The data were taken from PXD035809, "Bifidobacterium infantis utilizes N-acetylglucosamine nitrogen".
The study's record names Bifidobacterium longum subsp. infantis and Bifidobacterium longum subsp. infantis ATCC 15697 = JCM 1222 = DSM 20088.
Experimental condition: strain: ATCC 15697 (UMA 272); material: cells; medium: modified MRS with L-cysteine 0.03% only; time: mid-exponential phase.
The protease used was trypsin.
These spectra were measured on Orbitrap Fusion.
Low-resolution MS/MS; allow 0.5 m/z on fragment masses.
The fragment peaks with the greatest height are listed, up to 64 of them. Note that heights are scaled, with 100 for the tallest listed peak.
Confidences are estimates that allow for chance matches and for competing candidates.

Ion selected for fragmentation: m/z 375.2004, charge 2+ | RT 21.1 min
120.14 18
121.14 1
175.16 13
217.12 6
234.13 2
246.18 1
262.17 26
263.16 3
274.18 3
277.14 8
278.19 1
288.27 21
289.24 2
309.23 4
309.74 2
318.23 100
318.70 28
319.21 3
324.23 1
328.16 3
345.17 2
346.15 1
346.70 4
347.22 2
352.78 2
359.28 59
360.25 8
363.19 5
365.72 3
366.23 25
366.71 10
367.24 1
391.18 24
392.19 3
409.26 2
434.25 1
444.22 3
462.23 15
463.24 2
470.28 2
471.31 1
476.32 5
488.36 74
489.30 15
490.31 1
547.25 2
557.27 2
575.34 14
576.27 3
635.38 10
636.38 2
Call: GGFEALR
ID confidence: very strong, 99%
Other candidates: none found
Modifications: none | Elemental formula: C33H52N10O10 | Calculated mass: 748.3868 Da | Intensity explained: 82% | Cleavages seen: 6 of 6 | Observed mass: 748.386 Da | Order not shown by the fragments: none
Matched peaks:
- Imm-F, 120.14
- y1, 175.16
- a3, 234.13
- b3, 262.17
- y2, 288.27
- y5^2+, 318.23
- y6^2+, 346.70
- y3, 359.28
- y3 isotope, 360.25
- a4, 363.19
- parent-H2O^2+, 366.23
- b4, 391.18
- b4 isotope, 392.19
- b5-H2O, 444.22
- b5, 462.23
- b5 isotope, 463.24
- y4, 488.36
- y4 isotope, 489.30
- b6-H2O, 557.27
- b6, 575.34
- b6 isotope, 576.27
- y5, 635.38
- y5 isotope, 636.38